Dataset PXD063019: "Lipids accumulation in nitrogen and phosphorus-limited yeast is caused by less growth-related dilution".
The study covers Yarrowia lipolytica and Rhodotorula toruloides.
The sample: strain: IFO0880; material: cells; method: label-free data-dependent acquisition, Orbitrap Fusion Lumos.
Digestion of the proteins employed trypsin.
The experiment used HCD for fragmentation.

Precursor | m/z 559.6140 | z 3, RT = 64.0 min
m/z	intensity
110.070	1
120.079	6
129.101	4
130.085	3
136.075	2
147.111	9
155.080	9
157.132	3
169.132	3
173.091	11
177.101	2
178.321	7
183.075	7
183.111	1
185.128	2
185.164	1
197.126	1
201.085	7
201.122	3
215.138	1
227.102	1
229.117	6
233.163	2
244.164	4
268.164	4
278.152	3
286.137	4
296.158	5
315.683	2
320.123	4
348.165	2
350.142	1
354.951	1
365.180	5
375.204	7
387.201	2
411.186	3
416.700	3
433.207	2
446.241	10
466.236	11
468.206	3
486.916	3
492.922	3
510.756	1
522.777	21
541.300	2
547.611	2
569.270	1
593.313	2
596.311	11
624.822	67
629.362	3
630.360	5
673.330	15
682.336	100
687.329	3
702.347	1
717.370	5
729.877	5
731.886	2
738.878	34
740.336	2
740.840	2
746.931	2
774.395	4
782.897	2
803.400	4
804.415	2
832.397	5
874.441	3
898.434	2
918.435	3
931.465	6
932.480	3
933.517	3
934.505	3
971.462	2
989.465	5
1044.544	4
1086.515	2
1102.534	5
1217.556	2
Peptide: EALDGFLVDRDAPMK
Match confidence: 99%
Modified residues: none
Matched intensity: 76%
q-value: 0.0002
Precursor neutral mass: 1675.820 Da
Order taken from the database: R10-D11
Matched peaks:
147.111 → y1
278.152 → y2
375.204 → y3
446.241 → y4
717.370 → y6
832.397 → y7
416.700 → y7++
931.465 → y8
466.236 → y8++
1044.544 → y9
522.777 → y9++
596.311 → y10++
624.822 → y11++
682.336 → y12++
738.878 → y13++
492.922 → y13+++
774.395 → y14++
201.085 → b2
129.101 → y1-H2O
130.085 → y1-NH3
673.330 → y12-H2O++
729.877 → y13-H2O++
183.075 → b2-H2O
296.158 → b3-H2O
411.186 → b4-H2O
468.206 → b5-H2O
173.091 → a2
157.132 → AL-CO internal
185.128 → AL internal
201.122 → LD-CO internal
229.117 → LD internal
286.137 → LDG internal
320.123 → DGF internal
433.207 → LDGF internal
120.079 → immonium F